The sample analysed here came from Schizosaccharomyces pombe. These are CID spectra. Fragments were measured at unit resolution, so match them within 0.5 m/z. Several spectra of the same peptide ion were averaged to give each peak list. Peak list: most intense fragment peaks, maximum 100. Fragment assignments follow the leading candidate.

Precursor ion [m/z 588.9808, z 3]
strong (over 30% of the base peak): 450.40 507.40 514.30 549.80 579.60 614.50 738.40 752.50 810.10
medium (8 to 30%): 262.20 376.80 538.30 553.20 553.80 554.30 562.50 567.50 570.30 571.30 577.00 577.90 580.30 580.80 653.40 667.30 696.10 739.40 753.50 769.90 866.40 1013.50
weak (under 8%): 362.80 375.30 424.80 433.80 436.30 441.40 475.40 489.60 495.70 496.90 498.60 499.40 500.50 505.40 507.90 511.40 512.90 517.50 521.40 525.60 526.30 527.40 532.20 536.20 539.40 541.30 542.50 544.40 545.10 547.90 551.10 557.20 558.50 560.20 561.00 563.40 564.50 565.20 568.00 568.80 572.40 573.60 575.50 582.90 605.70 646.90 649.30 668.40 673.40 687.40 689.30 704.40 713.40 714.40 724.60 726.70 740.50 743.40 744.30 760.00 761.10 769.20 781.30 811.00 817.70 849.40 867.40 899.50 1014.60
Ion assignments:
ion	m/z
y2 +DK	262.20
y3 +L	375.30
y4 +Y	538.30
y5 +E	667.30
y6 +A	738.40
y7 +Q	866.40
y8 +F	1013.50
y8^2+	507.40
b7	653.40
b8^2+ +V	376.80
b9 +F	899.50
b9^2+	450.40
b10^2+ +Q	514.30
b11^2+ +A	549.80
b12^2+ +E	614.50
b13^2+ +Y	696.10
b15^2+ +LD	810.10
y5-H2O	649.30
b14^2+ or b8	752.50
y5 iso1	668.40
y6 iso1	739.40
y7 iso1	867.40
y8 iso1	1014.60
Shortlist:
- ARPITGGVFQAEYLDK	0.99
Modifications: none; Theoretical neutral mass: 1763.9206 Da; Share of listed intensity explained: 52%; Protein: Protein arg11, mitochondrial (arg11, P31318); Order taken from the database: A1-G7